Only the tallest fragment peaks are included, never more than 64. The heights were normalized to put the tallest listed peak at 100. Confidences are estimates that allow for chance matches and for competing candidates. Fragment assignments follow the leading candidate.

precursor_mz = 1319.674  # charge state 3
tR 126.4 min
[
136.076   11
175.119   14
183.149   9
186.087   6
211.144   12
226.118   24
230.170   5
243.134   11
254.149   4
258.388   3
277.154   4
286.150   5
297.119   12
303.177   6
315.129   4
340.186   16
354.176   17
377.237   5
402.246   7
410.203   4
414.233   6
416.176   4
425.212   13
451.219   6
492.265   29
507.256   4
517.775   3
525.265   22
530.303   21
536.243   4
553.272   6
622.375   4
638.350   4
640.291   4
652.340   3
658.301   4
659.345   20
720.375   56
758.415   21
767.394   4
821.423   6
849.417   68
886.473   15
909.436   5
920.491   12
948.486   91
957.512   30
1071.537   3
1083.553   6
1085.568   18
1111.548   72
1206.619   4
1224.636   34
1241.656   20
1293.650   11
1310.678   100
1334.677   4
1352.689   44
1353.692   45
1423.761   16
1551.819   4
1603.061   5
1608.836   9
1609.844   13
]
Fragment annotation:
m/z 175.119: y1 +R
m/z 303.177: y2 +Q
m/z 402.246: y3 +V
m/z 530.303: y4 +Q
m/z 659.345: y5 +E
m/z 758.415: y6 +V
m/z 886.473: y7 +Q
m/z 957.512: y8 +A
m/z 1085.568: y9 +Q
m/z 1310.678: y11 +PQ
m/z 1423.761: y12 +L
m/z 1551.819: y13 +Q
m/z 1608.836: y14 +G
m/z 377.237: b1 +(+229.16)-F
m/z 492.265: b2 +D
m/z 720.375: b4 +LD
m/z 849.417: b5 +E
m/z 948.486: b6 +V
m/z 1111.548: b7 +Y
m/z 1224.636: b8 +L
m/z 1352.689: b9 +Q
m/z 286.150: y2-NH3
m/z 1293.650: y11-NH3
m/z 1206.619: b8-H2O
m/z 1334.677: b9-H2O
m/z 821.423: a5
m/z 920.491: a6
m/z 1083.553: a7
m/z 183.149: int(PL-CO)
m/z 186.087: int(GQ)
m/z 211.144: int(PL)
m/z 226.118: int(QP)
m/z 243.134: int(LE)
m/z 277.154: int(YL)
m/z 297.119: int(EGQ-H2O)
m/z 315.129: int(EGQ)
m/z 340.186: int(PLE)
m/z 354.176: int(PQQ)
m/z 416.176: int(TEGQ)
m/z 425.212: int(PQQA)
m/z 525.265: int(PLEGQ)
m/z 553.272: int(PQQAQ)
m/z 638.350: int(PLEGQI)
m/z 652.340: int(PQQAQV)
m/z 136.076: imm. Y
m/z 230.170: tag ion
m/z 1353.692: b9 isotope
m/z 1609.844: y14 isotope
Interpretation: (+229.16)-FDLDEVYLQPLEGQIETEGQLPQQAQVEQVQR (very strong, 99%)
Molecular formula: C171[13C]4H275N44[15N]O59
Calculated monoisotopic mass: 3956.0006 Da
Explained intensity: 92%
Backbone bonds with an ion: 21 of 31
Taxon: Drosophila melanogaster
Neutral mass: 3956.000 Da
Order not fixed by the main ion series: L3-D4, P10-E18, P22-Q23

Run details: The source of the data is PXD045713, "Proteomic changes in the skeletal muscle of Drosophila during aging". Species sampled: Drosophila melanogaster. Sample details: run type: fraction series; strain: w1118; material: thorax (skeletal muscle), male; mixed conditions: age 1 week and 8 weeks; fraction: 9. The digest was prepared with trypsin. How were the spectra acquired? On Orbitrap Fusion, using HCD.